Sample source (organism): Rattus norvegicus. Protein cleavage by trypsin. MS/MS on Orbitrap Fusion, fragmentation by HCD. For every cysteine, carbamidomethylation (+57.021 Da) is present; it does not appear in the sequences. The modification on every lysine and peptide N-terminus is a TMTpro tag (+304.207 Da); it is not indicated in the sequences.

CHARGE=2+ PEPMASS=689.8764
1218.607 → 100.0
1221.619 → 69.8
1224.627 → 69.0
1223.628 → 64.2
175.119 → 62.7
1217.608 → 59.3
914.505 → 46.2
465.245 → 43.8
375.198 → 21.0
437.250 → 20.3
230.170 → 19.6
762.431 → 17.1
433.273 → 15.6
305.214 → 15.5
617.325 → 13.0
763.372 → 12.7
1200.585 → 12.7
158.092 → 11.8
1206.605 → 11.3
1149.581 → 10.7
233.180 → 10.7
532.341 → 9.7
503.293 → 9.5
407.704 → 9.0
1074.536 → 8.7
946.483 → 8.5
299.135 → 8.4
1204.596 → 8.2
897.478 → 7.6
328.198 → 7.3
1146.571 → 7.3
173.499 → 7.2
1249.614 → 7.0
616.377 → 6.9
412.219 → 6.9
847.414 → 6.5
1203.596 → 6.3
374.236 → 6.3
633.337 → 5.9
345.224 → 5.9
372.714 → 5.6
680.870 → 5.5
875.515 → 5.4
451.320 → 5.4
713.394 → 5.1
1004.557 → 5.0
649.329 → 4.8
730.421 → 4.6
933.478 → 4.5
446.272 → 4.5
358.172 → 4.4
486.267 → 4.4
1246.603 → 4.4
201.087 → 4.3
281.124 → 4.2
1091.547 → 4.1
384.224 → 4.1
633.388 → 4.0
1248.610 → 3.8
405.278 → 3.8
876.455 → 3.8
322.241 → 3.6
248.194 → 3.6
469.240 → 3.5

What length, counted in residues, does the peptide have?
9 amino acid residues.

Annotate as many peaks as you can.
158.092 y1-NH3, 175.119 y1, 305.214 cleaved tag, 358.172 y3-NH3, 375.198 y3, 405.278 a1, 433.273 b1, 532.341 b2, 617.325 y5, 633.388 b3, 680.870 precursor-H2O++, 762.431 b4, 847.414 y7, 875.515 b5, 946.483 y8, 1004.557 b6

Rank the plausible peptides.
QVTELEAER, probability 99%

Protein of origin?
TNFAIP3-interacting protein 1 (Tnip1, A6HEJ9), residues 363 to 371.

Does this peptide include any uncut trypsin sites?
No.

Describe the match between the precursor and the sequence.
Taking 689.8785 as the calculated m/z, the error equals -3.0 ppm.